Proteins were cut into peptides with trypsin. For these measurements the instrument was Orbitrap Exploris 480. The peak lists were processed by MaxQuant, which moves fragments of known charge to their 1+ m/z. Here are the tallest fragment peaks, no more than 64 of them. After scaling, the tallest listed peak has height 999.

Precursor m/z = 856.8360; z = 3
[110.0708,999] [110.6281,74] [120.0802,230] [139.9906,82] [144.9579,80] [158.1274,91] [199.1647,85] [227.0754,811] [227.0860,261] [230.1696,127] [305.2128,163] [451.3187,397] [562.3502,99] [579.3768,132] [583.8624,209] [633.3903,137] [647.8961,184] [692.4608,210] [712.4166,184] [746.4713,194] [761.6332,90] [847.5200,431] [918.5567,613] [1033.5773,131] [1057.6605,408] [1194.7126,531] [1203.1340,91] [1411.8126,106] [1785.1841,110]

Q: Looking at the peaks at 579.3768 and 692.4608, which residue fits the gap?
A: gap=113.0840; residue=leucine or isoleucine (L/I); residue mass=113.0841

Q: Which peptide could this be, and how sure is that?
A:
#1 [+304.2071]-QSLLTPLHVEIDPEIQK[+304.2071] (secure, 99%)

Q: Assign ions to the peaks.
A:
110.0708  imm(H)
305.2128  whole tag
451.3187  y1
562.3502  y2-NH3
579.3768  y2
633.3903  b3
692.4608  y3
746.4713  b4
847.5200  b5
918.5567  y5
1033.5773  y6
1057.6605  b7
1194.7126  b8